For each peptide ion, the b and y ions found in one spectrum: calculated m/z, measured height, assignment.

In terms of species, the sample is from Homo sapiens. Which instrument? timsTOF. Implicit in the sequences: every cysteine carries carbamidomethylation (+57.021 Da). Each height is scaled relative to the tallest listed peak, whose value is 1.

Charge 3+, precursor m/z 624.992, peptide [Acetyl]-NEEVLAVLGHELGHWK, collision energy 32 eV
286.1034=0.67 (b2)
333.1921=0.33 (y2)
415.1460=0.26 (b3)
453.7327=0.44 (y7^2)
470.2510=0.13 (y3)
482.2434=0.40 (y8^2)
514.2144=0.27 (b4)
527.2725=0.51 (y4)
538.7855=0.36 (y9^2)
588.3196=0.43 (y10^2)
623.8382=0.70 (y11^2)
627.2985=0.26 (b5)
640.3566=0.13 (y5)
680.3802=1.00 (y12^2)
729.9144=0.48 (y13^2)
769.3992=0.26 (y6)
794.4357=0.88 (y14^2)
906.4581=0.14 (y7)
963.4796=0.29 (y8)
1076.5636=0.25 (y9)
1175.6320=0.15 (y10)
1246.6691=0.16 (y11)
1359.7532=0.19 (y12)

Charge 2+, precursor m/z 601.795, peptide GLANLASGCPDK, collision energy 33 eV
242.1499=0.92 (b3)
356.1928=0.63 (b4)
359.1925=1.00 (y3)
469.2769=0.67 (b5)
576.2446=0.61 (y5)
663.2767=0.38 (y6)
734.3138=0.77 (y7)
844.3982=0.39 (b9)
847.3978=0.35 (y8)
961.4407=0.36 (y9)
1032.4779=0.27 (y10)

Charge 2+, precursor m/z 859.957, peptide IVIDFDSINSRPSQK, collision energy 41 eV
213.1598=0.61 (b2)
326.2438=0.50 (b3)
441.2708=0.26 (b4)
459.2562=0.67 (y4)
588.3392=0.41 (b5)
615.3573=0.52 (y5)
702.3893=0.35 (y6)
703.3661=1.00 (b6)
790.3981=0.43 (b7)
816.4323=0.64 (y7)
903.4822=0.46 (b8)
929.5163=0.75 (y8)
1016.5483=0.29 (y9)
1017.5251=0.27 (b9)
1104.5571=0.31 (b10)
1131.5753=0.21 (y10)
1260.6583=0.42 (b11)
1278.6437=0.67 (y11)
1393.6707=0.43 (y12)

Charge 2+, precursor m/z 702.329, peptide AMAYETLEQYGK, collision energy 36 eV
274.1220=0.35 (b3)
367.1976=1.00 (y3)
437.1853=0.52 (b4)
495.2562=0.27 (y4)
566.2279=0.41 (b5)
624.2988=0.35 (y5)
667.2756=0.81 (b6)
737.3828=0.41 (y6)
780.3597=0.54 (b7)
838.4305=0.38 (y7)
909.4022=0.25 (b8)
967.4731=0.48 (y8)
1130.5364=0.37 (y9)
1201.5735=0.56 (y10)
1257.5457=0.41 (b11)

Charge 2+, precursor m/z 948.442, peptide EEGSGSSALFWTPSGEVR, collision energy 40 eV
547.2834=0.68 (y5)
634.2314=0.32 (b7)
644.3362=0.75 (y6)
705.2686=0.32 (b8)
745.3839=0.92 (y7)
818.3527=0.37 (b9)
931.4632=1.00 (y8)
965.4211=0.26 (b10)
1078.5316=0.45 (y9)
1151.5004=0.30 (b11)
1191.6157=0.37 (y10)
1252.5481=0.27 (b12)
1262.6528=0.26 (y11)

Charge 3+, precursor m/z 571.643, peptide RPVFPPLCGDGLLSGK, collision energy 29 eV
299.1790=1.00 (b5^2)
353.2296=0.45 (b3)
404.2474=0.55 (b7^2)
404.2504=0.49 (y4)
453.7211=0.78 (y9^2)
500.2980=0.58 (b4)
558.7896=0.47 (y11^2)
574.3559=0.31 (y6)
597.3508=0.42 (b5)
607.3159=0.91 (y12^2)
689.3828=0.48 (y7)
746.4043=0.30 (y8)
807.4875=0.60 (b7)
906.4349=0.42 (y9)
1019.5190=0.37 (y10)
1116.5718=0.25 (y11)

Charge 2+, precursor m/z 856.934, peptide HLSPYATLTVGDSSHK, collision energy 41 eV
251.1503=0.64 (b2)
338.1823=1.00 (b3)
573.2627=0.42 (y5)
630.2842=0.38 (y6)
729.3526=0.34 (y7)
770.3832=0.64 (b7)
883.4672=0.35 (b8)
943.4843=0.31 (y9)
984.5149=0.52 (b9)
1044.5320=0.60 (y10)
1083.5834=0.21 (b10)
1342.6638=0.55 (b13)
1375.6852=0.62 (y13)
1462.7173=0.43 (y14)

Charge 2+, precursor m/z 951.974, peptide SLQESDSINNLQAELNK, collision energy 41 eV
261.1557=0.50 (y2)
374.2398=0.42 (y3)
458.2245=0.23 (b4)
503.2824=0.62 (y4)
545.2566=0.48 (b5)
574.3195=0.52 (y5)
660.2835=0.51 (b6)
702.3781=0.48 (y6)
747.3156=0.62 (b7)
815.4622=0.29 (y7)
860.3996=0.30 (b8)
929.5051=0.36 (y8)
1043.5480=1.00 (y9)
1156.6321=0.21 (y10)
1201.5696=0.16 (b11)
1358.6910=0.38 (y12)
1445.7230=0.28 (y13)
1574.7656=0.32 (y14)

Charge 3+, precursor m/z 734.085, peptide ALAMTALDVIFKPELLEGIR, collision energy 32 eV
256.1656=0.58 (b3)
288.2030=0.38 (y2)
387.2061=0.54 (b4)
463.7689=0.49 (y8^2)
488.2537=0.39 (b5)
527.8164=0.51 (y9^2)
559.2908=0.91 (b6)
587.3511=0.53 (y5)
601.3506=0.24 (y10^2)
657.8926=0.84 (y11^2)
700.4352=0.17 (y6)
707.4268=0.65 (y12^2)
764.9403=0.34 (y13^2)
787.4019=0.42 (b8)
821.4824=0.52 (y14^2)
857.0009=0.47 (y15^2)
907.5247=0.41 (y16^2)
926.5306=0.30 (y8)
928.5155=0.24 (b17^2)
973.0450=0.92 (y17^2)
999.5543=0.22 (b10)
1008.5635=1.00 (y18^2)
1013.5683=0.52 (b19^2)
1054.6255=0.16 (y9)
1201.6940=0.15 (y10)
1314.7780=0.30 (y11)

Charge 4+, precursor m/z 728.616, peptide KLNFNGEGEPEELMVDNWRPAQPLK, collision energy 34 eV
309.1739=0.16 (b5^2)
327.2027=0.28 (y6^2)
337.6847=0.19 (b6^2)
356.2292=0.09 (b3)
357.2496=0.30 (y3)
402.2060=0.25 (b7^2)
430.7167=0.22 (b8^2)
485.3082=0.13 (y4)
495.2380=0.26 (b9^2)
498.2929=0.13 (y8^2)
503.2976=0.13 (b4)
543.7643=0.22 (b10^2)
555.3143=0.16 (y9^2)
556.3453=0.05 (y5)
608.2856=0.13 (b11^2)
612.8278=0.37 (y10^2)
617.3406=0.35 (b5)
653.3981=0.13 (y6)
662.3621=0.51 (y11^2)
672.8069=0.26 (b12^2)
674.3621=0.24 (b6)
727.8823=1.00 (y12^2)
729.3490=0.14 (b13^2)
784.4243=0.43 (y13^2)
803.4046=0.45 (b7)
809.4992=0.11 (y7)
844.4034=0.17 (b15^2)
848.9456=0.71 (y14^2)
860.4261=0.35 (b8)
913.4669=0.16 (y15^2)
961.9933=0.81 (y16^2)
989.4687=0.56 (b9)
995.5785=0.10 (y8)
1026.5145=0.17 (y17^2)
1055.0253=0.22 (y18^2)
1086.5215=0.05 (b10)
1109.6215=0.07 (y9)
1148.0574=0.15 (y20^2)
1178.5549=0.11 (b20^2)
1205.0789=0.14 (y21^2)
1215.5641=0.12 (b11)
1224.6484=0.07 (y10)
1323.7168=0.12 (y11)
1326.6292=0.06 (b23^2)
1344.6067=0.07 (b12)
1454.7573=0.12 (y12)

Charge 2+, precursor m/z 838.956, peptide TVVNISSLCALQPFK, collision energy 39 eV
201.1234=0.31 (b2)
294.1812=0.34 (y2)
300.1918=0.31 (b3)
391.2340=0.42 (y3)
414.2347=0.27 (b4)
519.2925=0.24 (y4)
527.3188=0.44 (b5)
614.3508=0.31 (b6)
632.3766=0.17 (y5)
701.3828=0.22 (b7)
703.4138=0.30 (y6)
814.4669=0.25 (b8)
863.4444=0.20 (y7)
976.5284=0.26 (y8)
1045.5347=0.11 (b10)
1063.5604=0.17 (y9)
1150.5925=1.00 (y10)
1158.6188=0.29 (b11)
1263.6765=0.19 (y11)
1286.6772=0.17 (b12)
1377.7195=0.23 (y12)
1476.7880=0.24 (y13)